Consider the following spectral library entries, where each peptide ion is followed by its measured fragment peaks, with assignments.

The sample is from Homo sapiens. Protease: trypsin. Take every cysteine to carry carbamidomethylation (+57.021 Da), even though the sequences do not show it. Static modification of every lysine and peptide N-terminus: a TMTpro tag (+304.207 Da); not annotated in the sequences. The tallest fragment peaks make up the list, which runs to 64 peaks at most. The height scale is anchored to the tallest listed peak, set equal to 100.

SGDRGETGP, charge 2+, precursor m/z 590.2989
> 110.071 6
> 112.086 3 immonium R-NH3
> 115.086 4
> 116.070 15 y1
> 146.840 14
> 146.843 5
> 158.092 7
> 173.091 14 y2
> 175.118 15
> 197.103 4
> 226.118 3
> 230.169 13
> 232.176 3
> 305.213 7 intact tag
> 336.219 3
> 362.235 6
> 380.697 3 b5-NH3++
> 392.245 5 b1
> 439.735 5
> 449.268 3 b2
> 491.277 6
> 519.251 4
> 541.772 9
> 564.294 10 b3
> 581.320 3
> 599.277 5 y6-NH3
> 616.303 20 y6
> 625.342 3
> 703.367 7 b4-NH3
> 714.304 3 y7-NH3
> 722.339 3
> 760.389 12 b5-NH3
> 788.350 3 y8
> 851.453 6
> 889.431 10 b6-NH3
> 907.401 3
> 909.410 3
> 922.403 5
> 923.403 8
> 925.412 13
> 926.415 16
> 948.420 5
> 950.427 8
> 952.404 3
> 972.463 3
> 977.440 3
> 978.438 4
> 979.441 4
> 980.442 4
> 989.435 3
> 990.483 3 b7-NH3
> 1002.434 11
> 1004.439 8
> 1005.447 14
> 1006.448 19
> 1007.502 3 b7
> 1019.458 31
> 1020.457 47
> 1020.507 3
> 1022.466 85
> 1023.468 93
> 1024.471 100
> 1049.457 5
> 1050.458 7
Match confidence: 98%